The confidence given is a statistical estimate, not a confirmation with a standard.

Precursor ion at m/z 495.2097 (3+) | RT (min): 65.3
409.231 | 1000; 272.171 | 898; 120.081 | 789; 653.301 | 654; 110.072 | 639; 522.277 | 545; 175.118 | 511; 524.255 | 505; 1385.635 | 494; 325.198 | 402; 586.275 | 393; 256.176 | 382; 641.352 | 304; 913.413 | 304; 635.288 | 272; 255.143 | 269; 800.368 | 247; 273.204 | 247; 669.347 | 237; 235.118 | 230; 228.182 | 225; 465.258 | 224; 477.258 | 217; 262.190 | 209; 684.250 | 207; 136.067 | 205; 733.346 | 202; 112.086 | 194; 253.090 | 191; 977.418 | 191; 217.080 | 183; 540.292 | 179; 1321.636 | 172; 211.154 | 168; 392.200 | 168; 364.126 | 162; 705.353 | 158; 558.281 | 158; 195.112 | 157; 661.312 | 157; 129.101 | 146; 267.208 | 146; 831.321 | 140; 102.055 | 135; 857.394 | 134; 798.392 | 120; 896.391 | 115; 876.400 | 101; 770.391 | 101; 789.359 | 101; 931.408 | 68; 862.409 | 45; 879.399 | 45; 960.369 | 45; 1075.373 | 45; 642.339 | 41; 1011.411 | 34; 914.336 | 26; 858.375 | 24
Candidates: {"RVS(+79.97)M(+15.99)GGFEDHPR": "99%"}
Modified residues: phosphorylation on S3 and oxidation on M4; Calculated mass: 1482.6075 Da; Precursor mass error: -0.2 ppm; Matched intensity: 61%; Backbone bonds with an ion: 8 of 11
Labelled peaks: immonium E = 102.055; immonium H = 110.072; immonium R-NH3 = 112.086; b2-NH3 2+ = 120.081; y1 = 175.118; a2 = 228.182; internal HP = 235.118; y2-NH3 = 255.143; b2 = 256.176; y2 = 272.171; b3-H3PO4 = 325.198; y3-NH3 = 392.200; y3 = 409.231; y4 = 524.255; b6-H3PO4 = 586.275; y5-H2O = 635.288; y5 = 653.301; b6 = 684.250; b7-H3PO4 = 733.346; y6 = 800.368; b7 = 831.321; y7 = 857.394; y8-H2O = 896.391; b8 = 960.369; b9-H3PO4 = 977.418

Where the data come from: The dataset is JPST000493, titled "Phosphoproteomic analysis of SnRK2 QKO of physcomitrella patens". Recorded for this sample: organism: Physcomitrella patens. Protease used: trypsin. MS used: TripleTOF 5600.